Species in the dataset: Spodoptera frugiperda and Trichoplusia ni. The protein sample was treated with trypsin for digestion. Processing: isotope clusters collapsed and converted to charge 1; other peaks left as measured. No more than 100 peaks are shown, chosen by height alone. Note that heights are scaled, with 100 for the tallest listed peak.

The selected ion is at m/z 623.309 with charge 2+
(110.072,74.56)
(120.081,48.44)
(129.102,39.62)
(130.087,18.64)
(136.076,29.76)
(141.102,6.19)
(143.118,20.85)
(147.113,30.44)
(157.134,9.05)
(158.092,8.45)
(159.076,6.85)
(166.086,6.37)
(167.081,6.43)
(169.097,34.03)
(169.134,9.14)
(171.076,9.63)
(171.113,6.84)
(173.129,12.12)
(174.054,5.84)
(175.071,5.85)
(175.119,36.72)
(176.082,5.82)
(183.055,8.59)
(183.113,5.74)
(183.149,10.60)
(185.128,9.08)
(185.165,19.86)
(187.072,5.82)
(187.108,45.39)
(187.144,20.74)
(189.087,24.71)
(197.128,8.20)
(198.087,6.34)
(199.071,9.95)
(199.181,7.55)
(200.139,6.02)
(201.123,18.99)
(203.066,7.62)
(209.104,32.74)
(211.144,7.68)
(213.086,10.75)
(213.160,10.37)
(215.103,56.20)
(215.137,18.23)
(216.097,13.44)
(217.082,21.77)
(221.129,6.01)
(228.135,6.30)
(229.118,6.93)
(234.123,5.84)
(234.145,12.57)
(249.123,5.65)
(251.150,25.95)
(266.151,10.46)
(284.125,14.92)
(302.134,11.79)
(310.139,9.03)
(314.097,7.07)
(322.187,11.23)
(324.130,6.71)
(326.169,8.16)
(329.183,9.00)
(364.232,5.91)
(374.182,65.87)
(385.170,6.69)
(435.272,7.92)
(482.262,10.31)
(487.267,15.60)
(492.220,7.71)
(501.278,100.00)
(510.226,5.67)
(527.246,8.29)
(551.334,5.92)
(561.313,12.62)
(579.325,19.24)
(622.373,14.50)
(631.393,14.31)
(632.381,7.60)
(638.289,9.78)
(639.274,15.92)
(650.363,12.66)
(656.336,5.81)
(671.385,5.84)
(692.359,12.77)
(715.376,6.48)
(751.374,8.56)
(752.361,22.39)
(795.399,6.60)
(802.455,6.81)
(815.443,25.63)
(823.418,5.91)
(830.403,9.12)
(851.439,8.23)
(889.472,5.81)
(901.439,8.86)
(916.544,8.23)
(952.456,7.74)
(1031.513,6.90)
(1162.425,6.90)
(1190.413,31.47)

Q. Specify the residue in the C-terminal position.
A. F, that is, phenylalanine.

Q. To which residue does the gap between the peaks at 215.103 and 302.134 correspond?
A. Difference 87.031, in line with serine (S) (residue mass 87.032).

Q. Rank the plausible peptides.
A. VDSEGSALLHAF (confidence 99%)

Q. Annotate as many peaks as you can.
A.
y1	166.086
y3	374.182
y4	487.267
y6	671.385
y8	815.443
y10	1031.513
b2	215.103
b3	302.134
b3-H2O	284.125
a2	187.108
int(GSA-H2O)	198.087
int(GSA)	216.097
int(LHA)	322.187
int(GSAL)	329.183
int(LLH)	364.232
int(ALLH)	435.272
imm. H	110.072
imm. F	120.081

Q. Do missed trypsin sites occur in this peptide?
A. The peptide contains none.

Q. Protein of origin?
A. Protein transport protein Sec24A (LOC118281000, A0A9R0E1M7, Spodoptera frugiperda), residues 1165 to 1176; it is shared, with other genes numbering 1.

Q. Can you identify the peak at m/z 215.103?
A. Peak at m/z 215.103, assigned b2: the first 2 residues (VD), charge 1+.